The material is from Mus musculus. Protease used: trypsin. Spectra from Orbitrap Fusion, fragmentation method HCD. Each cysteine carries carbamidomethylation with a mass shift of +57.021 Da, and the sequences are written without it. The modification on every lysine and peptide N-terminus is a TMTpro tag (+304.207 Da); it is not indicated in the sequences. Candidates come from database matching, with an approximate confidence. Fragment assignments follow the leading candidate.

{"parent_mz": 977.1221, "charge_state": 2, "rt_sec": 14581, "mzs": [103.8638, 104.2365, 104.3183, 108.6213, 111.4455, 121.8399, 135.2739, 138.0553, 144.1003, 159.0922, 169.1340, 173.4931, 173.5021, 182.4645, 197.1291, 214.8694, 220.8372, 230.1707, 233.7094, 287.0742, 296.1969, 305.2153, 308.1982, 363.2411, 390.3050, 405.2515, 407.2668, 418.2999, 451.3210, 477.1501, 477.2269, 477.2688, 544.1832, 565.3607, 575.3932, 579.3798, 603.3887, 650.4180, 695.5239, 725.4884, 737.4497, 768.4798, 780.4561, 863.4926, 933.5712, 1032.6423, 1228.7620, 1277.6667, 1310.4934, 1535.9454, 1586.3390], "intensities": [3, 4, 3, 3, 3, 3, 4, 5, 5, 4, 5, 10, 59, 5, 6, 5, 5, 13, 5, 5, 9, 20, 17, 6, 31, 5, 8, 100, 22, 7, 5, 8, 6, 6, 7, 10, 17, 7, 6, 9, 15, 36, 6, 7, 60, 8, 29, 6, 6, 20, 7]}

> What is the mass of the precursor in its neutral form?
1952.230 Da [(m/z − 1.00728) × 2].

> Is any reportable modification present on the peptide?
No modifications to list.

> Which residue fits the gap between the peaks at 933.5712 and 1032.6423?
The spacing comes out at 99.0711. That corresponds to valine (V), residue mass 99.0684.

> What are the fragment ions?
y1 451.32
y2 579.38
y3 650.42
y4 737.45
y6 933.57
y7 1032.64
y9 1228.76
y12 1535.95
y12++ 768.48
b1 418.30
b4 725.49
a1 390.31
internal-PV-CO 169.13
internal-PV 197.13
internal-PVV 296.20
internal-PPI 308.20
internal-PPIP 405.25
internal-PIPV 407.27
internal-PPIPVV 603.39
cleaved tag 305.22

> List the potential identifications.
  LPPIPVVPVSAQK, probability 99%

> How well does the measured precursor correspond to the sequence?
By calculation the m/z is 977.1233, which means an error of -1.2 ppm.

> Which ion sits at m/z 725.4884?
m/z 725.4884 is labelled b4, which refers to the first 4 residues (LPPI), charge 1+.

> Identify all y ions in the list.
y1, y2, y3, y4, y6, y7, y9 and y12.